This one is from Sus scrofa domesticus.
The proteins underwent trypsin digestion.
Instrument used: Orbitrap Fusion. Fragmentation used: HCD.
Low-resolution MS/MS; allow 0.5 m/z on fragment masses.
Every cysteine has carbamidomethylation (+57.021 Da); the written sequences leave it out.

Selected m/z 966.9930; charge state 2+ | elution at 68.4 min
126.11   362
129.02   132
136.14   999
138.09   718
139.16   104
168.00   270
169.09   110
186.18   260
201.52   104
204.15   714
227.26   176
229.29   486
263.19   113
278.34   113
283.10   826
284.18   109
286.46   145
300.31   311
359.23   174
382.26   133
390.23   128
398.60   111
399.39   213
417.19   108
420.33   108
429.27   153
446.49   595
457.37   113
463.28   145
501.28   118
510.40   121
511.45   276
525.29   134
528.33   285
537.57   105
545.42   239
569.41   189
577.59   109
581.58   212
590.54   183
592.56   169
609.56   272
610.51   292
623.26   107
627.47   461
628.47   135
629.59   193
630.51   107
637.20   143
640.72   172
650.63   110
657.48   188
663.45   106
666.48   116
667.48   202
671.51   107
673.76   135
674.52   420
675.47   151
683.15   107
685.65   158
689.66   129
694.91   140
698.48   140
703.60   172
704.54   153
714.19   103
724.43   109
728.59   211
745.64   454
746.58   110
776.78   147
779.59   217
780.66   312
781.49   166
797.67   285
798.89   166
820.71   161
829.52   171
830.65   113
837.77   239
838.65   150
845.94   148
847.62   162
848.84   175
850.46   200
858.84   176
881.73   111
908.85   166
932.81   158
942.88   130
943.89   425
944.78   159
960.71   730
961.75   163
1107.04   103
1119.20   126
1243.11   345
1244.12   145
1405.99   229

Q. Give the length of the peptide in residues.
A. A total of 18 residues.

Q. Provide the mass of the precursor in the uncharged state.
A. 1931.971 Da, found by subtracting 1.00728 from the m/z and multiplying the difference by 2.

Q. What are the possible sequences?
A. LDNGQVGLYPANYVEAIP [very strong, 99%]

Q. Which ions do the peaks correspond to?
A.
mz,ion
136.14,Imm-Y
229.29,y2 or b2
300.31,y3
382.26,b4-H2O
429.27,y4
510.40,b5-H2O or y5-H2O
511.45,b5-NH3
528.33,b5 or y5
609.56,b6-H2O
610.51,b6-NH3
627.47,b6
628.47,b6 M+1
666.48,b7-H2O
667.48,b7-NH3
779.59,b8-H2O
780.66,b8-NH3
781.49,b8-NH3 M+1
797.67,b8
960.71,b9
961.75,b9 M+1
1405.99,y13 or b13